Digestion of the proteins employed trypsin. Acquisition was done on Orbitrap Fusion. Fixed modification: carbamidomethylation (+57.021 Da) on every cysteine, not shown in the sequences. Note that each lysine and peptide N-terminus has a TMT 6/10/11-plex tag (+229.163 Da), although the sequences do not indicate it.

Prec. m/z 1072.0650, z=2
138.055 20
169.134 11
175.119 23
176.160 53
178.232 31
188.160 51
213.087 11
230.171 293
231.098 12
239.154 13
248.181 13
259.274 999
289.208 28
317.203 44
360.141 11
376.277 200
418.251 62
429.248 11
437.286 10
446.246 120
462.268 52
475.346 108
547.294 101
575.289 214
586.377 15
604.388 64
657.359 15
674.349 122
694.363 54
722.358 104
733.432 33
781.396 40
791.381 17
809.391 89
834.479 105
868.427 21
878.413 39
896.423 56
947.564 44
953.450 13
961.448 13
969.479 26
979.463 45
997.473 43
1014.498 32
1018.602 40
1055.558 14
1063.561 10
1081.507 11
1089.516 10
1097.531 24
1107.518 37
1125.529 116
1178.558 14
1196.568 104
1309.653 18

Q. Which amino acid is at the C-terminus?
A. Lysine, written K.

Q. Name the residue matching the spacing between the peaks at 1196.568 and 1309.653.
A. A gap of 113.085 fits leucine or isoleucine (L/I), residue mass 113.084.

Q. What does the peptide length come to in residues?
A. Its length is 15 residues.

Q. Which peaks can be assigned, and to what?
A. 376.277 y1 +K | 475.346 y2 +V | 604.388 y3 +E | 733.432 y4 +E | 834.479 y5 +T | 947.564 y6 +I | 1018.602 y7 +A | 317.203 b1 +S | 446.246 b2 +E | 575.289 b3 +E | 722.358 b4 +F | 809.391 b5 +S | 896.423 b6 +S | 997.473 b7 +T | 1125.529 b8 +Q | 1196.568 b9 +A | 1309.653 b10 +I | 586.377 y3-H2O | 791.381 b5-H2O | 878.413 b6-H2O | 979.463 b7-H2O | 1107.518 b8-H2O | 1178.558 b9-H2O | 289.208 a1 | 418.251 a2 | 547.294 a3 | 694.363 a4 | 781.396 a5 | 868.427 a6 | 969.479 a7 | 1097.531 a8 | 1063.561 prec-NH3^2+ | 213.087 internal TE-H2O | 231.098 internal TE | 360.141 internal TEE | 230.171 cleaved tag

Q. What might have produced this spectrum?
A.
#1 SEEFSSTQAITEEVK [99%]

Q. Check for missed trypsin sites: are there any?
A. No, none.

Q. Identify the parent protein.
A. 3-isopropylmalate dehydrogenase (leuB, P05645), residues 339 to 353.

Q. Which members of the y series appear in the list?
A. y1, y2, y3, y4, y5, y6 and y7.